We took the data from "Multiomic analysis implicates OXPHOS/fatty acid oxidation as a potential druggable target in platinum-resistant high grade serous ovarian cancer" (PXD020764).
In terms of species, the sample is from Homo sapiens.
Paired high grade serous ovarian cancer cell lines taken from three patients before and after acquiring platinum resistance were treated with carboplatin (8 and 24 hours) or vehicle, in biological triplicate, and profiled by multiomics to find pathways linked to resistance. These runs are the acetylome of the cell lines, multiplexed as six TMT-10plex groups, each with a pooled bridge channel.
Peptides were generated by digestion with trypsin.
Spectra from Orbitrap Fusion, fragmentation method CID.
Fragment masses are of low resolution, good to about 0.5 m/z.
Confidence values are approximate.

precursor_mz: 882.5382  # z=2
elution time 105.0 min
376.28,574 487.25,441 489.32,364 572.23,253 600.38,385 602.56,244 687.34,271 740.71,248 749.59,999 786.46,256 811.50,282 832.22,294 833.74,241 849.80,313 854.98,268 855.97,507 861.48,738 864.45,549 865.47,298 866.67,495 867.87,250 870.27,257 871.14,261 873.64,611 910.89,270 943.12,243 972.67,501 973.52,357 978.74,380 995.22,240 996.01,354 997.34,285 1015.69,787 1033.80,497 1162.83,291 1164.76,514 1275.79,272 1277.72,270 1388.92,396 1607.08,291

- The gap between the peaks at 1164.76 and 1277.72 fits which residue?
  The gap comes to 112.96. The residue that fits is leucine or isoleucine (L/I), residue mass 113.08.

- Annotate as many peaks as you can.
  376.28 y1 +K(tmt), 489.32 y2 +I, 602.56 y3 +I, 749.59 y4 +F, 864.45 y5 +D, 978.74 y6 +N, 1164.76 y8 +SV, 1277.72 y9 +I, 487.25 b2 +(tmt)-SK(ac), 600.38 b3 +I, 687.34 b4 +S, 786.46 b5 +V, 1015.69 b7 +ND, 1162.83 b8 +F, 1275.79 b9 +I, 1388.92 b10 +I, 572.23 a3, 873.64 precursor-H2O 2+, 865.47 y5 13C

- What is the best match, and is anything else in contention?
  {"(tmt)-SK(ac)ISVNDFIIK(tmt)": "99%"}

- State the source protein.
  Dihydrolipoyllysine-residue acetyltransferase component of pyruvate dehydrogenase complex, mitochondrial (DLAT, P10515), residues 472 to 482.

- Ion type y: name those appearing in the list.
  y1, y2, y3, y4, y5, y6, y8 and y9.